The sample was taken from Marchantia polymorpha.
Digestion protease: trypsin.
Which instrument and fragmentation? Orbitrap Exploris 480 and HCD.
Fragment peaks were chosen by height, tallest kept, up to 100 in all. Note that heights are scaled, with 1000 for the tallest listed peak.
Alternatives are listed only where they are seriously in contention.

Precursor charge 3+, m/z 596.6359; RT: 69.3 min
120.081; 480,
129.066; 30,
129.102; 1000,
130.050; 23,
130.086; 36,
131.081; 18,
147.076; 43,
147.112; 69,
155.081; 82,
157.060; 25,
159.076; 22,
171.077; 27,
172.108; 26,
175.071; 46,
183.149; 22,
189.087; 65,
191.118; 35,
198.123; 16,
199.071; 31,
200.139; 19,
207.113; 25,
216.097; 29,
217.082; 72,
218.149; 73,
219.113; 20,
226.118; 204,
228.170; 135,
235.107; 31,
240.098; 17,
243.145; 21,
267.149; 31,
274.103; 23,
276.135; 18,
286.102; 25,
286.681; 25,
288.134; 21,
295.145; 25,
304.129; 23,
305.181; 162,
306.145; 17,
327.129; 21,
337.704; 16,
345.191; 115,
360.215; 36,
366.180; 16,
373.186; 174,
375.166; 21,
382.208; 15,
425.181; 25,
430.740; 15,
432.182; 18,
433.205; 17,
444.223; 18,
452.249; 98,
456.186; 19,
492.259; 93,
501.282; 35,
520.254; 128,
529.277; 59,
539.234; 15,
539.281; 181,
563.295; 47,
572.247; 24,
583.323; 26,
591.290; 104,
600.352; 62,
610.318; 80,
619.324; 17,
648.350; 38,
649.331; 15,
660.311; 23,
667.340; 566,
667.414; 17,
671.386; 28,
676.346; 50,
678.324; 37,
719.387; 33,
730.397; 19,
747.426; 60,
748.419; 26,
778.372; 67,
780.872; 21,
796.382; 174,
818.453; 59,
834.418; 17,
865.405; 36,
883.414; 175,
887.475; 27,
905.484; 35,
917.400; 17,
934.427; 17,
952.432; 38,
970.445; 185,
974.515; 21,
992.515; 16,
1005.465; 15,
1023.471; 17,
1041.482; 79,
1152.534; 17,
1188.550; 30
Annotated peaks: 147.11 -> y1 +K; 218.15 -> y2 +A; 305.18 -> y3 +S; 452.25 -> y4 +F; 539.28 -> y5 +S; 610.32 -> y6 +A; 667.34 -> y7 +G; 796.38 -> y8 +E; 883.41 -> y9 +S; 970.45 -> y10 +S; 1041.48 -> y11 +A; 1188.55 -> y12 +F; 780.87 -> y16(2+); 228.17 -> b2 +VK; 600.35 -> b6; 818.45 -> b8 +FA; 905.48 -> b9 +S; 992.52 -> b10 +S; 129.10 -> y1-H2O; 130.09 -> y1-NH3; 200.14 -> y2-H2O; 649.33 -> y7-H2O; 778.37 -> y8-H2O; 865.41 -> y9-H2O; 433.21 -> y9-H2O(2+); 952.43 -> y10-H2O; 1023.47 -> y11-H2O; 583.32 -> b6-NH3; 730.40 -> b7-NH3; 887.48 -> b9-H2O; 974.52 -> b10-H2O; 660.31 -> b14-NH3(2+); 129.07 -> internal GA; 131.08 -> internal AS-CO; 147.08 -> internal SS-CO; 155.08 -> internal PG; 157.06 -> internal SS-H2O; 159.08 -> internal AS; 175.07 -> internal SS; 189.09 -> internal SE-CO; 191.12 -> internal AF-CO; 199.07 -> internal SE-H2O; 207.11 -> internal SF-CO; 216.10 -> internal GAS; 217.08 -> internal SE; 219.11 -> internal AF; 226.12 -> internal PGA; 235.11 -> internal SF; 267.15 -> internal FF-CO; 274.10 -> internal SEG; 276.14 -> internal GAF; 288.13 -> internal FAS-H2O; 295.15 -> internal FF; 306.15 -> internal FAS; 366.18 -> internal AFF; 373.19 -> internal PGAF; 520.25 -> internal PGAFF; 591.29 -> internal PGAFFA; 120.08 -> Imm-F
Candidate peptides:
  VKPGAFFASSEGASFSAK	0.99
Matched intensity: 82%
Bond coverage: 13 of 17
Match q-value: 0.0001
Measured neutral mass: 1786.886 Da